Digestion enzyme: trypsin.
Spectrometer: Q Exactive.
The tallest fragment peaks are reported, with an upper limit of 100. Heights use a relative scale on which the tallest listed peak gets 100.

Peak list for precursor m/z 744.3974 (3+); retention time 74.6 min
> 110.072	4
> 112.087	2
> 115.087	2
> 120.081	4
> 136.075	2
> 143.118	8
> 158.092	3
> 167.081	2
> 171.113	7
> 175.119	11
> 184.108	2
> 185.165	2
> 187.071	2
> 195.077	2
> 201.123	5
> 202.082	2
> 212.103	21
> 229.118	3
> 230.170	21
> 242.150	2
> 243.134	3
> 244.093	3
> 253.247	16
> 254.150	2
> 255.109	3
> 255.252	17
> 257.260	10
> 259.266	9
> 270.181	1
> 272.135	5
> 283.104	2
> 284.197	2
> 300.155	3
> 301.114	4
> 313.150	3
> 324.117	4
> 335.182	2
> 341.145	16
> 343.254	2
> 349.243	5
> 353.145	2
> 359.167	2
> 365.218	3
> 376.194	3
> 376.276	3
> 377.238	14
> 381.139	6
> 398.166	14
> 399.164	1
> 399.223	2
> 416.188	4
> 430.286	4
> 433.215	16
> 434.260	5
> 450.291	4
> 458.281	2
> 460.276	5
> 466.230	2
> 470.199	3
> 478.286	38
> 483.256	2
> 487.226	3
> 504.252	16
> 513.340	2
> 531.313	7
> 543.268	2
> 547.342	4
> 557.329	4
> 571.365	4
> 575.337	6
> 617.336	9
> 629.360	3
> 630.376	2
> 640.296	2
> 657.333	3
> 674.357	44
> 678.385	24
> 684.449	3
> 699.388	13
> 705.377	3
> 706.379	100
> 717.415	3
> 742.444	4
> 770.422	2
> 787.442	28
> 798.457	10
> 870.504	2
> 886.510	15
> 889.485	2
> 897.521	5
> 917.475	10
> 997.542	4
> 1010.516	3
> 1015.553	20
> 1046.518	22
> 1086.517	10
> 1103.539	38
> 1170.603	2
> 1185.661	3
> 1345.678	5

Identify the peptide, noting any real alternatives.
[+229.1629]-FTPMPNEGIEVIGLAGSNR
Confidence: firm, 99%
Next best: none

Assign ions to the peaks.
mz,ion
112.087,immonium R-NH3
120.081,immonium F
143.118,internal GI-CO
158.092,y1-NH3
171.113,internal GI
175.119,y1
184.108,internal PN-CO
187.071,internal EG
201.123,internal EV-CO
202.082,internal SN
212.103,internal PN
229.118,internal EV
230.170,intact tag
242.150,internal GLA
243.134,internal IE
244.093,internal NE
270.181,internal VIG
272.135,y2-NH3
283.104,internal NEG-H2O
284.197,internal IGL
300.155,internal EGI
301.114,internal NEG
341.145,internal PNE
349.243,a1
359.167,y3-NH3
376.194,y3
377.238,b1
398.166,internal PNEG
399.223,internal GIEV
416.188,y4-NH3
433.215,y4
450.291,a2
460.276,b2-H2O
478.286,b2
487.226,y5-NH3
504.252,y5
547.342,a3
557.329,b3-H2O
575.337,b3
617.336,y6
640.296,internal PNEGIE
657.333,y7-NH3
674.357,y7
678.385,a4
706.379,b4
770.422,y8-NH3
787.442,y8
886.510,y9
889.485,a6
917.475,b6
997.542,y10-H2O
1015.553,y10
1046.518,b7
1086.517,b8-NH3
1103.539,b8
1185.661,y12

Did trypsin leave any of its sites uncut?
No missed sites.

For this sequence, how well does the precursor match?
The computed m/z is 744.3946; the error is therefore +3.8 ppm.